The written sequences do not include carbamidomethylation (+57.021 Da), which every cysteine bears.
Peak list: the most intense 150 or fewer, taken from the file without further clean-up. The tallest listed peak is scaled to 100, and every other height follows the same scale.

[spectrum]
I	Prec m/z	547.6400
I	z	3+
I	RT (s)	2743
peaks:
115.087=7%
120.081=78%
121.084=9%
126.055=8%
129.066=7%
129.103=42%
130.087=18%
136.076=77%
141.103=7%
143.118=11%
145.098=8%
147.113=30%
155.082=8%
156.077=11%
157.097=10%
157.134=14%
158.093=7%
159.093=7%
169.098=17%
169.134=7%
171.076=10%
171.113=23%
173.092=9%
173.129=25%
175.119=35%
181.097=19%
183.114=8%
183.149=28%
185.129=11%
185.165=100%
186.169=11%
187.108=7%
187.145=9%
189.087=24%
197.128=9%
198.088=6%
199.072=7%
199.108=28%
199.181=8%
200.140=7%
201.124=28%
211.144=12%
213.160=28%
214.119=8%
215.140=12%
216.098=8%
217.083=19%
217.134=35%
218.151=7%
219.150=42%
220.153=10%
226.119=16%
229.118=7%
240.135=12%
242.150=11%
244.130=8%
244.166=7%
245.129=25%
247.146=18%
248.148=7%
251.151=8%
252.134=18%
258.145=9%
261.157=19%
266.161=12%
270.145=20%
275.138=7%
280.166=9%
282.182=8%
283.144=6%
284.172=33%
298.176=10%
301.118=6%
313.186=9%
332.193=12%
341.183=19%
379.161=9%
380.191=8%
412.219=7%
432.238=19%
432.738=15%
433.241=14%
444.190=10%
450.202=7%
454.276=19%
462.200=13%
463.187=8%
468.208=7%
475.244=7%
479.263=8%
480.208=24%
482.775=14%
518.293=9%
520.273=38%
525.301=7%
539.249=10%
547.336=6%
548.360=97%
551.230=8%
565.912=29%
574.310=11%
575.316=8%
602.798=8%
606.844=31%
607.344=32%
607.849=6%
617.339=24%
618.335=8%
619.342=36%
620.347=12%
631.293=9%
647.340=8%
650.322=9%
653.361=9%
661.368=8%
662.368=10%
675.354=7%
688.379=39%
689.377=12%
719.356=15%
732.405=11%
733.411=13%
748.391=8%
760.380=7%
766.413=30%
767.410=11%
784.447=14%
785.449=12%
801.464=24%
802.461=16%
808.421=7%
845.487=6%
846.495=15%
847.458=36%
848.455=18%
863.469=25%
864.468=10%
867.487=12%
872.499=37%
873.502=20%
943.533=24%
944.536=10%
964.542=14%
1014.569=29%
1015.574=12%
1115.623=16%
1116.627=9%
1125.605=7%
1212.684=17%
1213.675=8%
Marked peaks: 147.113 = y1, 284.172 = y2, 454.276 = y4, 617.339 = y5, 688.379 = y6, 801.464 = y7, 872.499 = y8, 943.533 = y9, 1014.569 = y10, 1115.623 = y11, 1212.684 = y12, 606.844 = y12++, 213.160 = b2, 129.103 = y1-H2O, 130.087 = y1-NH3, 266.161 = y2-H2O, 282.182 = b3-H2O, 185.165 = a2, 214.119 = internal AAA, 226.119 = internal TAA-H2O, 244.130 = internal TAA, 252.134 = internal PTA-H2O, 270.145 = internal PTA, 341.183 = internal PTAA, 412.219 = internal PTAAA, 525.301 = internal PTAAAL, 136.076 = Imm-Y, 186.169 = a2 13C, 607.344 = y12++ 13C, 607.849 = y12++ 13C2, 689.377 = y6 13C, 802.461 = y7 13C, 873.502 = y8 13C, 944.536 = y9 13C, 1015.574 = y10 13C, 1116.627 = y11 13C
Shortlist:
1. VISEPTAAALAYGLHK (0.99)
PTMs: none
Molecular formula: C75H121N19O22
Monoisotopic mass: 1639.8934 Da
Share of listed intensity explained: 34%
Measured neutral mass: 1639.898 Da
Order not shown by the fragments: V1-I2, S3-E4, G13-L14

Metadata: Digestion: trypsin. Fragmentation mode: HCD.